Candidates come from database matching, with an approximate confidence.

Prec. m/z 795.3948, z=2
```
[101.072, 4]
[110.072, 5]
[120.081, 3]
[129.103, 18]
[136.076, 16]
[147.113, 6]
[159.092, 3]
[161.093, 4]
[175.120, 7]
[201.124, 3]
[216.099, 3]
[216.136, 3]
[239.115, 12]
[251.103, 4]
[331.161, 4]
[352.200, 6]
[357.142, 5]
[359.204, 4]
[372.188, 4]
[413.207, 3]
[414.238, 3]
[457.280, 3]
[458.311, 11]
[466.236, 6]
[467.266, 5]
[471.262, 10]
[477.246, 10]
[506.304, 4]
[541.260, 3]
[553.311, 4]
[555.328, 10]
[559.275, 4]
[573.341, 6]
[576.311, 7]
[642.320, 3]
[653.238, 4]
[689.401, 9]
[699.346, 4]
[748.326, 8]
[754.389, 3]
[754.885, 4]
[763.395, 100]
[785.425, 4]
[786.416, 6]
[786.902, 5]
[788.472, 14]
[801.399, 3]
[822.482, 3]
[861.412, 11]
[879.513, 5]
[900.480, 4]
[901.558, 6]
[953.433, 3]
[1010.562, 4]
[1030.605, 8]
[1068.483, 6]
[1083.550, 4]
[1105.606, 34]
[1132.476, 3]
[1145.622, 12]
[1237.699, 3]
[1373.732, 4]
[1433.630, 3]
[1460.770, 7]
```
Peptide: LSM[Oxidation]WDRPDDLIGR
Confidence: 90%
PTMs: oxidation on M3; Molecular formula: C68H108N20O22S; Precursor error: +5.2 ppm; Explained intensity: 33%; Cleavages seen: 6 of 12; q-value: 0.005; Protein: Transcription elongation regulator 1 (TCERG1, O14776)
Identified fragments: 159.092 [W immonium], 175.120 [y1], 201.124 [b2], 458.311 [y4], 471.262 [y8²⁺], 555.328 [y5-H2O], 573.341 [y5], 763.395 [precursor-CH4SO²⁺], 785.425 [y7], 1068.483 [b9-CH4SO], 1132.476 [b9]

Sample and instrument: Material from Homo sapiens was analysed. Conditions of this sample: strain: U-2 OS; material: cells. The proteins underwent trypsin digestion. Measured on Q Exactive HF (HCD).